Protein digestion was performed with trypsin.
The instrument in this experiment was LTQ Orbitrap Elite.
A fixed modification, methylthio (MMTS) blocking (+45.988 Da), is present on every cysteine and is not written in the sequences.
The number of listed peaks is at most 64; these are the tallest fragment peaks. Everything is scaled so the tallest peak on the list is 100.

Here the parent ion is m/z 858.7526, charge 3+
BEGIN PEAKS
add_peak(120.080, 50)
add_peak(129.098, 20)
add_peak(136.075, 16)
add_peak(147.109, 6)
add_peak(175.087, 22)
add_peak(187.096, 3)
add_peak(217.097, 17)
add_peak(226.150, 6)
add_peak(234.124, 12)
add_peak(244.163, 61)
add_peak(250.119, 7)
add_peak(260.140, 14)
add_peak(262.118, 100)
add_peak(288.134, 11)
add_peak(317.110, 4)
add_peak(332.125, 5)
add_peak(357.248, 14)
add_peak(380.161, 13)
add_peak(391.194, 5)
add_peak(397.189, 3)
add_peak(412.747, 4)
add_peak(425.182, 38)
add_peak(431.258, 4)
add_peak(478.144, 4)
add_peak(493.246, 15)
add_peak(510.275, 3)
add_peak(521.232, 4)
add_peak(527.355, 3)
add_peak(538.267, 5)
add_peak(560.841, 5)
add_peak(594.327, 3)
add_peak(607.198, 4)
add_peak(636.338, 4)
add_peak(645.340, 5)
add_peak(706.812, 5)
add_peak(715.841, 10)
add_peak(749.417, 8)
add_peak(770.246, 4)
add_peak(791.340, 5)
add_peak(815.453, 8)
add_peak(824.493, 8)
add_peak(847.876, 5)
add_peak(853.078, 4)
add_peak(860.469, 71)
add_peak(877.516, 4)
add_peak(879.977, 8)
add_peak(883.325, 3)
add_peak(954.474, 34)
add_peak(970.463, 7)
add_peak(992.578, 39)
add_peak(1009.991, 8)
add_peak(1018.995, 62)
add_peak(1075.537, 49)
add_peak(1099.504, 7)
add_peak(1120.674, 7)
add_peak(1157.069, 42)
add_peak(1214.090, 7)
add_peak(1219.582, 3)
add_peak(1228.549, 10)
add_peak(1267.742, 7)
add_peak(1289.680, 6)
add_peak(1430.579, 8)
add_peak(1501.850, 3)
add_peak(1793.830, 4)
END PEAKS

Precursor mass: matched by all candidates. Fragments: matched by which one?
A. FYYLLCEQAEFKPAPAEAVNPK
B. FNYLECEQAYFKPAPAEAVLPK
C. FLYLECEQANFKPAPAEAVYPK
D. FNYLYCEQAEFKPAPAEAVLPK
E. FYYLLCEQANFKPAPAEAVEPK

Select B (FNYLECEQAYFKPAPAEAVLPK).

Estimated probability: 0.99
Assigned peaks: imm. F 120.080, imm. Y 136.075, a2 234.124, y2 244.163, b2 262.118, y3 357.248, a3 397.189, y8(2+) 412.747, b3 425.182, int CEQA 478.144, a4 510.275, y5 527.355, b4 538.267, y11(2+) 560.841, y15(2+) 815.453, y8 824.493, p-NH3(3+) 853.078, y9-H2O 877.516, y16(2+) 879.977, y17(2+) 954.474, y10 992.578, y18-H2O(2+) 1009.991, y18(2+) 1018.995, y19(2+) 1075.537, y11 1120.674, y20(2+) 1157.069, y21(2+) 1214.090, y12 1267.742, y14 1501.850